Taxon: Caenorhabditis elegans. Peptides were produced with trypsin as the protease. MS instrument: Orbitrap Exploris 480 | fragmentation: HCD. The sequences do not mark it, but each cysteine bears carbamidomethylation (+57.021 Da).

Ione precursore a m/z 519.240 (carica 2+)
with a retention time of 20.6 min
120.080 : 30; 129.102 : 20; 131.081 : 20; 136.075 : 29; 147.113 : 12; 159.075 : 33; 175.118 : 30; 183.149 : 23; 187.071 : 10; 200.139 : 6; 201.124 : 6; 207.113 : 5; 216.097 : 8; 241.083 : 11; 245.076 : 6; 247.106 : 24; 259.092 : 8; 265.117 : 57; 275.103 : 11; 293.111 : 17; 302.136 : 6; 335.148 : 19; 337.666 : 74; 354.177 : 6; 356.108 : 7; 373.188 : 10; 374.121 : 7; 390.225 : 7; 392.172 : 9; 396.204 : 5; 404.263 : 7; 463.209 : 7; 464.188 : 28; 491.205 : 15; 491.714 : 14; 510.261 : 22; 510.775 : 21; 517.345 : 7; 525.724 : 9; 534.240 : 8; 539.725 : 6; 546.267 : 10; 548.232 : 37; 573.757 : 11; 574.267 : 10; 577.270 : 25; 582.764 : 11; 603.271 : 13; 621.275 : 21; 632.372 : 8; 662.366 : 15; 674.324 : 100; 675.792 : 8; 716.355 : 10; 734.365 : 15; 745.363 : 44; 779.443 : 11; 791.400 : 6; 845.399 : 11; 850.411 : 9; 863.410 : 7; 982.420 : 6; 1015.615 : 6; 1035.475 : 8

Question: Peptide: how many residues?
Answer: Residues: 8.

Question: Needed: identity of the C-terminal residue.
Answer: R, that is, arginine.

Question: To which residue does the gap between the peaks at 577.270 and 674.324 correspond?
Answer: Delta = 97.054; match: proline (P) (residue mass 97.053).

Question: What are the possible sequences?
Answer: EYAPIECR [0.99]

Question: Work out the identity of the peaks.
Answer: y1 = 175.118 | y2 = 335.148 | y3 = 464.188 | y4 = 577.270 | y5 = 674.324 | y5^2+ = 337.666 | y6 = 745.363 | y6^2+ = 373.188 | b2 = 293.111 | b2-H2O = 275.103 | a2 = 265.117 | immonium Y = 136.075

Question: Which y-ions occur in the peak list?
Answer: y1, y2, y3, y4, y5 and y6.

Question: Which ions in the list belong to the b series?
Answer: b2.

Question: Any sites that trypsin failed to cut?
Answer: It has none.

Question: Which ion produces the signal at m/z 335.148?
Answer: What appears at m/z 335.148 is y2, namely the last 2 residues (CR), charge 1+.